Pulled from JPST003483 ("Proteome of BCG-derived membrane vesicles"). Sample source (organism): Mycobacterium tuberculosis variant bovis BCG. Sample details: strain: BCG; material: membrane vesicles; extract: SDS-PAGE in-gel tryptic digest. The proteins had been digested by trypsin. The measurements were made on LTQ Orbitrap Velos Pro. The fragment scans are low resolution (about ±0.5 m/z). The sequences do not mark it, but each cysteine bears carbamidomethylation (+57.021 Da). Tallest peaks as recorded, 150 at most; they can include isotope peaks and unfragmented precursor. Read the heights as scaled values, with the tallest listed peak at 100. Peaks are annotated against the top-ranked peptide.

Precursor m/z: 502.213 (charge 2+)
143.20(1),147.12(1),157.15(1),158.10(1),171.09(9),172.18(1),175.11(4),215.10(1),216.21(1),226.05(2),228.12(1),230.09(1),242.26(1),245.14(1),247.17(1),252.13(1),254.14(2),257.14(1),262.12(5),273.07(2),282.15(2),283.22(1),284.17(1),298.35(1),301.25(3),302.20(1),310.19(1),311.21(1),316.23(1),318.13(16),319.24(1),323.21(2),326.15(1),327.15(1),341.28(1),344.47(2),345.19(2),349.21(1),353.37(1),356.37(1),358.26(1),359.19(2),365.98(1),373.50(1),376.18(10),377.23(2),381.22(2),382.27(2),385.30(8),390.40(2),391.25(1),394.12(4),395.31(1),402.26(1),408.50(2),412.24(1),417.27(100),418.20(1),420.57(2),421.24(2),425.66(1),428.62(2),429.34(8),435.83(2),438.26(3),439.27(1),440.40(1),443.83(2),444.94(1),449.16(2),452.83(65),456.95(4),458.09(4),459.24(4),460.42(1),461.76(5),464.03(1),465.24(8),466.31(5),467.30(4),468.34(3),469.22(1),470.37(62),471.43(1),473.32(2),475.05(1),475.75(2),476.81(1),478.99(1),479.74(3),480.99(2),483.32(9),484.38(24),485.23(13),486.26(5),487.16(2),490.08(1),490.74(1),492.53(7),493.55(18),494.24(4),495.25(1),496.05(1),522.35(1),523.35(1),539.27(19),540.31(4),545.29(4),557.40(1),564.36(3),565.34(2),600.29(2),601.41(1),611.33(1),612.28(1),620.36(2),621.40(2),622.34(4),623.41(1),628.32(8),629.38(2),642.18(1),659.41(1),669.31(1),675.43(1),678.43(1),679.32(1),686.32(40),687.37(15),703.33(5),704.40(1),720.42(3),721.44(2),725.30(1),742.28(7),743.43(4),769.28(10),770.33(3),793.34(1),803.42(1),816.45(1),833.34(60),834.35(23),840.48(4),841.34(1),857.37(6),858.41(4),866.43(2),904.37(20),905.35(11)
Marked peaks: [(262.12, "y2 +DK"), (376.18, "y3 +N"), (539.27, "y4 +Y"), (686.32, "y5 +M[+15.9949]"), (833.34, "y6 +M[+15.9949]"), (417.27, "y6^2+"), (904.37, "y7 +A"), (452.83, "y7^2+"), (171.09, "b2 +VA"), (318.13, "b3 +M[+15.9949]"), (465.24, "b4 +M[+15.9949]"), (628.32, "b5 +Y"), (742.28, "b6 +N"), (857.37, "b7 +D"), (359.19, "y3-NH3"), (600.29, "a5"), (493.55, "precursor-H2O^2+"), (377.23, "y3 iso1"), (540.31, "y4 iso1"), (629.38, "b5 iso1"), (687.37, "y5 iso1"), (743.43, "b6 iso1"), (834.35, "y6 iso1"), (858.41, "b7 iso1"), (905.35, "y7 iso1")]
Call: VAM[+15.9949]M[+15.9949]YNDK (prob. 99%)
Intensity explained: 57%; Cleavages seen: 7 of 7; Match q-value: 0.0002; Protein match: UPF0182 protein Rv3193c (Rv3193c, P9WFL3); Protein's organism: Mycobacterium tuberculosis; Precursor neutral mass: 1002.411 Da; Order not fixed by the main ion series: none